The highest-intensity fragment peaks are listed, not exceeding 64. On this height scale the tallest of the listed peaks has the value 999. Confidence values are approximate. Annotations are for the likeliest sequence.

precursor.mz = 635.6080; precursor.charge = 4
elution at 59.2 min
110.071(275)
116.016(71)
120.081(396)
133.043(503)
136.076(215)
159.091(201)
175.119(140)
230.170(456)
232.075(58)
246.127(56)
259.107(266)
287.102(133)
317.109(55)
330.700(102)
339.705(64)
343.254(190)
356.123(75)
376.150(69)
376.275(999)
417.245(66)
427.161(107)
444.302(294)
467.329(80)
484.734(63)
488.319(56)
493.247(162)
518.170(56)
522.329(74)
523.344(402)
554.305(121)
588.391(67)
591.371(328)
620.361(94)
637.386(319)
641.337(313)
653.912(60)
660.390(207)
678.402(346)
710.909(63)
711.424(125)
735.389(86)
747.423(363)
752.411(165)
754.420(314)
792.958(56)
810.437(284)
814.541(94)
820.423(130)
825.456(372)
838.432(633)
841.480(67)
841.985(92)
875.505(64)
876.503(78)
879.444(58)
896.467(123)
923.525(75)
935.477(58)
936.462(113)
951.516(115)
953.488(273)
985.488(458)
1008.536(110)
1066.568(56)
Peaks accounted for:
y1 +K[TMT6plex]: 376.275
y4²⁺ +SIK[TMT6plex]: 467.329
y6²⁺ +LE: 588.391
y7²⁺ +M: 653.912
y8²⁺ +D: 711.424
y9²⁺ +Y: 792.958
y10²⁺ +P: 841.480
immonium Y: 136.076
tag ion: 230.170
y10²⁺+i: 841.985
Call: YK[TMT6plex]SYSPYDMLESIK[TMT6plex]K[TMT6plex]
Est. probability: 0.99
Close rivals: none
PTMs: a TMT 6/10/11-plex tag on K2, a TMT 6/10/11-plex tag on K14 and a TMT 6/10/11-plex tag on K15 | Chemical formula: C109[13C]12H190N21[15N]3O32S | Calculated mass: 2538.4012 Da | Mass error: +0.7 ppm | Explained intensity: 19% | Bonds covered: 7 of 14 | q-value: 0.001 | Protein's organism: Mus musculus | Neutral mass: 2538.403 Da

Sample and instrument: The material is from Mus musculus. enzyme=trypsin. MS2 spectra: HCD, acquired on Orbitrap Exploris 240.